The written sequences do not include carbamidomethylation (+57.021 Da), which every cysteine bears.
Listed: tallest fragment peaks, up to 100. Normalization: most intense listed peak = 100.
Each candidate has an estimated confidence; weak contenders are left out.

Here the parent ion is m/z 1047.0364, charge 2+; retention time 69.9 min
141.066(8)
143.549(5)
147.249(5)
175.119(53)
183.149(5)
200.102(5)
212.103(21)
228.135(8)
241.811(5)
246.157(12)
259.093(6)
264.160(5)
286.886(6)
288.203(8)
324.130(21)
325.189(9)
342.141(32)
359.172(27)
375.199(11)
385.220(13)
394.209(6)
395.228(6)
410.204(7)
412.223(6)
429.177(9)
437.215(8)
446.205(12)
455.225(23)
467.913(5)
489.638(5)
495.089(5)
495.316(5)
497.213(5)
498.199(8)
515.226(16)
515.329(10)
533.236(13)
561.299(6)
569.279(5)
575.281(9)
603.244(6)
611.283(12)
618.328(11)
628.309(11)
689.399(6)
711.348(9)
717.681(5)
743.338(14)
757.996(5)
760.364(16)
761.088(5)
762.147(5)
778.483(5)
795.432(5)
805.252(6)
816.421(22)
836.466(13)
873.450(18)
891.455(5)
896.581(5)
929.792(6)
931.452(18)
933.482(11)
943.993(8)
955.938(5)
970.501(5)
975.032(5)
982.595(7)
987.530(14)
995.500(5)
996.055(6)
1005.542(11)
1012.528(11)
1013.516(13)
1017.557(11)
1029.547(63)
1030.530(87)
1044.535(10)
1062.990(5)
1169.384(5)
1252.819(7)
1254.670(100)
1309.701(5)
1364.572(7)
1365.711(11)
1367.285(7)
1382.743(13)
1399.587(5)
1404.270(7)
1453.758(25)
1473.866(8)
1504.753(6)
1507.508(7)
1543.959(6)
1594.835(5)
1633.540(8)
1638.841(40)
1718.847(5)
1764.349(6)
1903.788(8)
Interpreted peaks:
ion	m/z
y1 +R	175.119
y2 +A	246.157
y3 +E	375.199
y5 +AE	575.281
y7 +QL	816.421
y8 +D	931.452
y9 +I	1044.535
y11 +PI	1254.670
y12 +Q	1382.743
y13 +A	1453.758
y15 +GQ	1638.841
y17++ +NI	933.482
b1 +(+43.01)-P	141.066
b3 +SN	342.141
b4 +I	455.225
b7 +GQA	711.348
y12-NH3	1365.711
b3-H2O	324.130
b4-H2O	437.215
a2	200.102
Candidate: (+43.01)-PSNIGQAQPIIDQLAEEAR - confident
Calculated monoisotopic mass: 2092.0549 Da
Precursor mass error: +1.6 ppm
Share of listed intensity explained: 36%
Bond coverage: 14 of 18
Stretches of unproven order: G5-Q6, P9-I10, Q13-L14, A15-E16

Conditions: organism=Homo sapiens. Experimental condition: clinical group: histologically normal; time: adult; material: CD4+ T cells; extract: basic reversed-phase peptide fractionation; method: basic reversed-phase fractionation, LTQ Orbitrap Elite; fraction: 04. Proteins were proteolysed with trypsin. The spectra were recorded with HCD fragmentation.